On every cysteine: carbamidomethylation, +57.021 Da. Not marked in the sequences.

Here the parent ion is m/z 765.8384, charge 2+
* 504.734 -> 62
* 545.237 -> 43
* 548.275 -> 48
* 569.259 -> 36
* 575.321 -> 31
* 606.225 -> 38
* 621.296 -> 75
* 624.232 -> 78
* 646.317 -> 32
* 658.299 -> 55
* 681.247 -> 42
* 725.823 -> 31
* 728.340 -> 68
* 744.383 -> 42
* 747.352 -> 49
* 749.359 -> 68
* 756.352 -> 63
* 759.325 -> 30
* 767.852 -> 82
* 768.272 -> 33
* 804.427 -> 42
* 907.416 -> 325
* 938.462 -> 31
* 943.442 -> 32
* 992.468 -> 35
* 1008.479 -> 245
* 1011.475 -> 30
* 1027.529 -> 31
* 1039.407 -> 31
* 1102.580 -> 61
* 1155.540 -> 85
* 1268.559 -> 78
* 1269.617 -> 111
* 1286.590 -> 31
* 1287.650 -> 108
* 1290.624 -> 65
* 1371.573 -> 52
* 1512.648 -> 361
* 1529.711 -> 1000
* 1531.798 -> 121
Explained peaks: y5 (621.296); y6 +Q (749.359); y8 +GT (907.416); y9 +T (1008.479); y9++ (504.734); y10 +F (1155.540); y11 +M (1286.590); b5 (624.232); b6 +G (681.247); b9 +TQE (1039.407); y11-H2O (1268.559); b5-H2O (606.225)
Candidates:
1. EDMFTGTQESVMR | probable, 90%
Chemical formula: C62H99N17O24S2
Calculated monoisotopic mass: 1529.6490 Da
Mass error: +8.6 ppm
Cleavages seen: 8 of 12
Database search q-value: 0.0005
Taxon: Periconia digitata
Neutral mass: 1529.662 Da
Order not fixed by the main ion series: E1-D2, S10-R13

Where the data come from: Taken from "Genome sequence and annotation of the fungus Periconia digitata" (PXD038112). The sample was prepared from Periconia digitata. Recorded for this sample: strain: Y3 (CNCM I-4278); material: mycelium. enzyme=trypsin. Instrument used: timsTOF Pro.